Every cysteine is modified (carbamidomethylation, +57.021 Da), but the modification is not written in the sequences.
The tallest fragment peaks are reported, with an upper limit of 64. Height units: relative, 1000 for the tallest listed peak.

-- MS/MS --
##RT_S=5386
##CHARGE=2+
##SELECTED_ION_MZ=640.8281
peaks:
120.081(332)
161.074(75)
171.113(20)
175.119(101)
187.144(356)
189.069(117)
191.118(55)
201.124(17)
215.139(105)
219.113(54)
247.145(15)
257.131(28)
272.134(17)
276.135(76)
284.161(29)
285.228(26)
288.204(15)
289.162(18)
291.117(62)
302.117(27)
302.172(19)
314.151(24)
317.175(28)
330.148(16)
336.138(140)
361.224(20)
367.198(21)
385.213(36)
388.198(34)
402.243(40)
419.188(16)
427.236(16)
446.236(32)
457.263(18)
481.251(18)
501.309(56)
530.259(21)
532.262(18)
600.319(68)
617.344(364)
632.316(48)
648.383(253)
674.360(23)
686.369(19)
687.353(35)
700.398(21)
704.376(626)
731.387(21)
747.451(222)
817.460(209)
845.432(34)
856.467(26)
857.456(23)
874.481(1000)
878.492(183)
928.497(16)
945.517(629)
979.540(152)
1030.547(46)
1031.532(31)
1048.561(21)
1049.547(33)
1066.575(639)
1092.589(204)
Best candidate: GMFAGLSPTMLR (confidence 99%)
Modifications: none
Formula: C56H93N15O15S2
Calculated mass: 1279.6417 Da
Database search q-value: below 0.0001
Protein match: Mitochondrial carrier protein (g.18897, A0A1B6FGU0)
Position in protein: 33-44
Annotation: 175.119 y1+; 288.204 y2+; 617.344 y5+; 704.376 y6+; 817.460 y7+; 874.481 y8+; 945.517 y9+; 1092.589 y10+; 189.069 b2+; 336.138 b3+; 600.319 y5-NH3+; 686.369 y6-H2O+; 687.353 y6-NH3+; 856.467 y8-H2O+; 857.456 y8-NH3+; 928.497 y9-NH3+; 161.074 a2+; 632.316 prec-NH3++; 171.113 int. GL; 191.118 int. FA-CO; 201.124 int. LS; 219.113 int. FA; 276.135 int. FAG; 330.148 int. PTM; 120.081 Imm-F
Further peaks fit a co-eluting peptide: TLSTMVFVLNR [z=2] - 215.139 b2+; 289.162 y2+; 302.172 b3+; 402.243 y3+; 648.383 y5+; 747.451 y6+; 878.492 y7+; 979.540 y8+; 1066.575 y9+

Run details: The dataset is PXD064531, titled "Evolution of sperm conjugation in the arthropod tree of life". Sample details: organism: Cuerna striata; material: spermatostyles (pooled from several males); extract: SDS-PAGE gel slice, in-gel tryptic digest; fraction: gel slice 3. The proteins had been digested by trypsin. The measurements were made on Orbitrap Fusion Lumos.